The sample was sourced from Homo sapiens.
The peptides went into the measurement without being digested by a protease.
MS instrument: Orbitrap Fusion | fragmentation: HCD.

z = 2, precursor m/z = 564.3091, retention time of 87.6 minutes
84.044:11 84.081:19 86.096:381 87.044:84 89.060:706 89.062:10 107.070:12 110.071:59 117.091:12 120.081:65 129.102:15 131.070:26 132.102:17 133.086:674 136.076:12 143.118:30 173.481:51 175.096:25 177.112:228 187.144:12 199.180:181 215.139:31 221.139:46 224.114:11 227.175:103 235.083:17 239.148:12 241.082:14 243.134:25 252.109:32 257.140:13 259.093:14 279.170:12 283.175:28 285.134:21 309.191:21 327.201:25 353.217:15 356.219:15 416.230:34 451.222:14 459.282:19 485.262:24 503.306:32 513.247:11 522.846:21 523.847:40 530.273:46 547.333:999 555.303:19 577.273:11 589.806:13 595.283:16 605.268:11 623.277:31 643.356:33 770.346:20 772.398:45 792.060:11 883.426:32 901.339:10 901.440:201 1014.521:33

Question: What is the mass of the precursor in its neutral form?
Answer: Using (m/z − 1.00728) × 2, the mass is 1126.604 Da.

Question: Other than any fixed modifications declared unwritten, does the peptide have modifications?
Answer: No modification to report.

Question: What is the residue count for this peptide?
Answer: A total of 9 residues.

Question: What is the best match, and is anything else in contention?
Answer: LLEEINHFL
Chance of being right: 99%

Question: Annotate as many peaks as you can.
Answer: immonium E-18 = 84.044; immonium L/I = 86.096; immonium H = 110.071; immonium F = 120.081; y1 = 132.102; a2 = 199.180; b2 = 227.175; y2 = 279.170; b3 = 356.219; y3 = 416.230; y7(2+) = 451.222; b4 = 485.262; y4-17 = 513.247; y4 = 530.273; p-18(2+) = 555.303; y5 = 643.356; y6 = 772.398; y7-18 = 883.426; y7 = 901.440; y8 = 1014.521

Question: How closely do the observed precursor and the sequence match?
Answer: A theoretical m/z of 564.3084 puts the error at +1.2 ppm.

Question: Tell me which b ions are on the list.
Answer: b2, b3 and b4.

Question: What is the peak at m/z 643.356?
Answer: At m/z 643.356: y5, corresponding to the last 5 residues (INHFL), charge 1+.

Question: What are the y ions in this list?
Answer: y1, y2, y3, y4, y5, y6, y7 and y8.